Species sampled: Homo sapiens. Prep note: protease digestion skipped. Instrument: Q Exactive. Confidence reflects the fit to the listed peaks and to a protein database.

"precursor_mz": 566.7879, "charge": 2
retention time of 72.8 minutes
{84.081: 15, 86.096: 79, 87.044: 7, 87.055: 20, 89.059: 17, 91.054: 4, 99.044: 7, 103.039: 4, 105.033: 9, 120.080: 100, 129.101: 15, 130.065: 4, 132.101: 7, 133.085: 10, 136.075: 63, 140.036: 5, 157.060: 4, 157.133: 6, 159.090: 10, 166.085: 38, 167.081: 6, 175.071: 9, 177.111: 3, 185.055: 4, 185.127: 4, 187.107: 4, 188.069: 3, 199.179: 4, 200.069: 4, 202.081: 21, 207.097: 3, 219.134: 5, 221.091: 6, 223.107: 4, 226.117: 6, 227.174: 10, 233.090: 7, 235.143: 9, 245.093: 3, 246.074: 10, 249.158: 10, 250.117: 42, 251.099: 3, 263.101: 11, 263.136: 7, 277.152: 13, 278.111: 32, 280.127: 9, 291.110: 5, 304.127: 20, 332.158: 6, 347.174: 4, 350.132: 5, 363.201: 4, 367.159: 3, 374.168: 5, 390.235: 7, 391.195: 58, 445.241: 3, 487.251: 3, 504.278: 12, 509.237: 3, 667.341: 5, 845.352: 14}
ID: NYLLYVSNF
ID confidence: confident, 99%
Competing matches: -
Modifications: none
Molecular formula: C55H77N11O15
Precursor error: +1.0 ppm
Matched intensity: 69%
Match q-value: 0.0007
From protein: Macrophage-stimulating protein receptor (MST1R, Q04912)
Position in protein: 481-489
Precursor neutral mass: 1131.561 Da
Order not fixed by the main ion series: N1-Y2
Annotation: 86.096 = L/I immonium | 87.055 = a1 | 120.080 = F immonium | 136.075 = Y immonium | 166.085 = y1 | 187.107 = internal-VS | 199.179 = internal-LL-CO | 202.081 = internal-SN | 227.174 = internal-LL | 235.143 = internal-YV-CO | 249.158 = internal-YL-CO | 250.117 = a2 | 263.101 = y2-NH3 | 263.136 = internal-YV | 277.152 = internal-YL | 278.111 = b2 | 280.127 = y2 | 350.132 = y3-NH3 | 363.201 = a3 | 367.159 = y3 | 374.168 = b3-NH3 | 390.235 = internal-YLL | 391.195 = b3 | 487.251 = b4-NH3 | 504.278 = b4 | 667.341 = b5